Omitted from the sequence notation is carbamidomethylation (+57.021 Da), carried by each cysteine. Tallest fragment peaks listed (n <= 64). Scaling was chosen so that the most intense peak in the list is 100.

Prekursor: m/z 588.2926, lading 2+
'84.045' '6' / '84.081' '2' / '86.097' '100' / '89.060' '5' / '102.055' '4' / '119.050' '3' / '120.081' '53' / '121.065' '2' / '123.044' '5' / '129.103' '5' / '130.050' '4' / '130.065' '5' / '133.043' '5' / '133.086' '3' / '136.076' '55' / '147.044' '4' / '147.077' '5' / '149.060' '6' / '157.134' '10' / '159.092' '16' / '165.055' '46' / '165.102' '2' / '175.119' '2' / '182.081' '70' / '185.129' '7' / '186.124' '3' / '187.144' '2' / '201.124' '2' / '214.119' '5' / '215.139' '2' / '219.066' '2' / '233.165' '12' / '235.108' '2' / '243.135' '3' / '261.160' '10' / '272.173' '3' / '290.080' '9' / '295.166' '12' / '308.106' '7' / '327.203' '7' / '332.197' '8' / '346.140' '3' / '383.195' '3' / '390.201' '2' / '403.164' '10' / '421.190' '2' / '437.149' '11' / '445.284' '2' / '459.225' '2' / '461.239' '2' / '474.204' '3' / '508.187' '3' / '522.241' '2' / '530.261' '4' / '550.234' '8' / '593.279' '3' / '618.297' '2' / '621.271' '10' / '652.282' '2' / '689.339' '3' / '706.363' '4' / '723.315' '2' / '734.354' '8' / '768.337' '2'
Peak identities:
E-H2O immonium 84.045
L/I immonium 86.097
E immonium 102.055
F immonium 120.081
C(cam) immonium 133.043
Y immonium 136.076
a2 157.134
y1 182.081
b2 185.129
internal EI-CO 215.139
internal LF-CO 233.165
internal EI 243.135
internal LF 261.160
internal CE 290.080
y2 295.166
internal FC 308.106
b3 332.197
internal EIF 390.201
internal CEI 403.164
internal LFC 421.190
internal FCE 437.149
internal LFCE 550.234
a5 593.279
b5 621.271
a6 706.363
b6 734.354
Likeliest peptide: ALFCEIFLY
ID confidence: 98%
Other candidates: none
Theoretical neutral mass: 1174.5733 Da | Matched intensity: 71% | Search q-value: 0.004 | Cleavage: one end was not made by the enzyme

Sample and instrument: Protease used: trypsin. MS2 spectra: HCD, acquired on Q Exactive.